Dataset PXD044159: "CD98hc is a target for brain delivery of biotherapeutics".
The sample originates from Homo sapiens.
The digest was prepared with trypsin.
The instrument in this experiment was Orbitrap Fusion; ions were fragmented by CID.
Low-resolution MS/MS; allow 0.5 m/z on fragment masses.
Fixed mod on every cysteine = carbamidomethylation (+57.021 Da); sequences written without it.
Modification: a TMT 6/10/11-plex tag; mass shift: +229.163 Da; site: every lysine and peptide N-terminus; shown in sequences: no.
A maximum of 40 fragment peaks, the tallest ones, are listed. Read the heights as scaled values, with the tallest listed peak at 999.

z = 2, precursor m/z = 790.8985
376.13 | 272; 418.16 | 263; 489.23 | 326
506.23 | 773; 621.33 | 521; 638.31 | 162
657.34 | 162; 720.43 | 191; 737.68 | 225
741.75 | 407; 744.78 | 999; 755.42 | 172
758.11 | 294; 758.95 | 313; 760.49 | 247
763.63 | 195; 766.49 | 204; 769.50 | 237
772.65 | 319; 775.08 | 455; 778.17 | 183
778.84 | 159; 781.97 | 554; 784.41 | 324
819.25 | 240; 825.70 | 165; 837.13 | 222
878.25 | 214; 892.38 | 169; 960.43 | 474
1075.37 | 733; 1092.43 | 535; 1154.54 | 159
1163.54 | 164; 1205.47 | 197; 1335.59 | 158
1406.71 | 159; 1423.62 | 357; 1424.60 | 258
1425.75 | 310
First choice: GMAPASTDDLFAR
Certainty: confident
PTMs: only the fixed ones
Molecular formula: C65[13C]4H110N17[15N]O22S
Error: -2.7 ppm
Matched intensity: 43%
Cleavages seen: 7 of 12
Source protein: Signal-induced proliferation-associated protein 1 (SIPA1, Q96FS4)
Residues: 14-26
Species: Homo sapiens
Peaks accounted for:
506.23 → y4
621.33 → y5
1092.43 → y10
1163.54 → y11
418.16 → b2
489.23 → b3
657.34 → b5
960.43 → b8
1075.37 → b9
1335.59 → b11
1406.71 → b12
376.13 → y3-NH3
819.25 → y7-H2O
781.97 → parent-H2O^2+